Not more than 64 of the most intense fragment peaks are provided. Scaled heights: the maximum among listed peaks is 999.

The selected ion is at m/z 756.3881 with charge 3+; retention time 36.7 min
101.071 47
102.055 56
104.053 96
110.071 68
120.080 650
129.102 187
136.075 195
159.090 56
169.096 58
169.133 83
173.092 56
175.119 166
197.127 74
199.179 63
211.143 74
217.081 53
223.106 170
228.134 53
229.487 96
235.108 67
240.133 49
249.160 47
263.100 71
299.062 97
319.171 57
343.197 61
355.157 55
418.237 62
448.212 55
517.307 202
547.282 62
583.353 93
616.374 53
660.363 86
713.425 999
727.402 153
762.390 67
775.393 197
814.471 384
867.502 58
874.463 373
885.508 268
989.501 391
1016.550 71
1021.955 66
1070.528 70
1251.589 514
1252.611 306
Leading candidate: RILAESGFDFDMATPVVVSGR
Confidence: very strong
Other possibilities: none close
Formula: C100H159N27O31S; Calculated monoisotopic mass: 2266.1416 Da; Protein match: Chemotaxis phosphatase CheX-like domain-containing protein (VC_0377, Q9KUY1); Species: Vibrio cholerae; Measured neutral mass: 2266.142 Da
Peak identities: imm(E) 102.055, imm(M) 104.053, imm(F) 120.080, int. PV-CO 169.133, int. AT 173.092, y1+ 175.119, int. PV 197.127, int. ES 217.081, int. FD-CO 235.108, int. FD 263.100, y3+ 319.171, int. VVSG 343.197, y4+ 418.237, y5+ 517.307, b5+ 583.353, y6+ 616.374, y7+ 713.425, b7+ 727.402, y8+ 814.471, y9-H2O+ 867.502, b8+ 874.463, y9+ 885.508, b9+ 989.501, y10+ 1016.550, b11+ 1251.589

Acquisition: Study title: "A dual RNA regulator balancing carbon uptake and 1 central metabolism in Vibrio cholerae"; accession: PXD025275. Source species: Vibrio cholerae O1 biovar El Tor str. N16961. The sample: material: cell lysate immunoprecipitate; genotype: wild type with SPA-tagged vcdP over-expression plasmid; treatment: anti-FLAG pull-down; medium: LB; time: mid-log phase. For digestion, trypsin was used. Instrument: Q Exactive Plus; fragmentation: HCD.